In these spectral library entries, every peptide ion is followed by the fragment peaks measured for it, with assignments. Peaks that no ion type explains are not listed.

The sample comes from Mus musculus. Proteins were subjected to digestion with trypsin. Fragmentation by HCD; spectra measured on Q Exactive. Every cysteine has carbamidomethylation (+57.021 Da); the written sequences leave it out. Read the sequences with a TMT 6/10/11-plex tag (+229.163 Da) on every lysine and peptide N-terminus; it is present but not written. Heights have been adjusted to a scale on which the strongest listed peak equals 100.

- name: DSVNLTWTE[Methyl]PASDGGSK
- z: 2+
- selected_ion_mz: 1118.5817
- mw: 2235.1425
MZ  RA  Ion
230.170  74  cleaved tag
345.197  44  b1
376.276  28  y1
404.234  20  a2
414.218  5  b2-H2O
432.229  50  b2
463.307  14  y2
503.302  23  a3
513.287  7  b3-H2O
520.329  5  y3
531.298  27  b3
559.340  3  y4-H2O
577.351  100  y4
617.345  14  a4
645.341  66  b4
692.375  8  y5
730.430  14  a5
758.424  33  b5
779.409  17  y6
831.475  3  a6
841.463  19  b6-H2O
850.450  6  y7
859.473  25  b6
929.490  5  y8-H2O
947.500  58  y8
1017.555  3  a7
1027.537  2  b7-H2O
1045.550  6  b7
1090.554  7  y9
1128.592  8  b8-H2O
1146.598  6  b8
1191.602  9  y10
1271.641  3  b9-H2O
1377.683  5  y11
1378.689  5  y11 isotope
1478.729  5  y12
1479.732  7  y12 isotope
Certainty: 0.90

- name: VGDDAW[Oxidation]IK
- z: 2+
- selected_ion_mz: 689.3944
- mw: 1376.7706
MZ  RA  Ion
230.170  100  cleaved tag
301.244  22  a1
329.239  14  b1
376.276  45  y1
386.261  6  b2
489.360  16  y2
501.287  33  b3
616.314  47  b4
687.351  12  b5
691.435  6  y3
762.472  23  y4
861.431  5  a6
877.499  11  y5
889.425  16  b6
1002.512  7  b7
1049.546  11  y7
Certainty: 0.90